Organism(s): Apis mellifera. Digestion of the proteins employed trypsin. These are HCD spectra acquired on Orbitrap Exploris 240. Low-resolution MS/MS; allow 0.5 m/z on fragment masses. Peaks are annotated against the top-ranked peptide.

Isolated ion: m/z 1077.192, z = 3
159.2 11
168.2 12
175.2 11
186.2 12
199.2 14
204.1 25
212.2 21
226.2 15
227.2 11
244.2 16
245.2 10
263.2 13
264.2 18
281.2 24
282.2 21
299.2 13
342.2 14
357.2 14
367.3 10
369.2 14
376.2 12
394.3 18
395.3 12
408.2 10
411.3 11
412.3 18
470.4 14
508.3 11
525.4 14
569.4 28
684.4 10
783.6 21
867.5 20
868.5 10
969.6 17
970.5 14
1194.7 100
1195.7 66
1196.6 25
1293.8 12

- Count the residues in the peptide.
  The peptide has 29 residues.

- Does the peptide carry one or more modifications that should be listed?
  None.

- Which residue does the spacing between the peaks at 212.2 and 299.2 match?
  gap=87.0; residue=serine (S); residue mass=87.0

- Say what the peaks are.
  y1 = 175.2, y3 = 369.2, y4 = 470.4, y5 = 569.4, y6 = 684.4, y7 = 783.6, y9 = 969.6, y11 = 1194.7, y12 = 1293.8, b2 = 212.2, b3 = 299.2, b4 = 412.3, b5 = 525.4, b8 = 867.5, b3-18 = 281.2, b4-18 = 394.3, b5-17 = 508.3, b8+i = 868.5, y11+i = 1195.7

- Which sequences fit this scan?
  1) NPSIIENVIYDEPTTSYVPQADVDVTHGR | 99%

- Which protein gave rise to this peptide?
  Larval-specific very high density lipoprotein precursor (726182, A0A7M6UWP8), residues 291 to 319.

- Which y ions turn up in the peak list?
  y1, y3, y4, y5, y6, y7, y9, y11 and y12.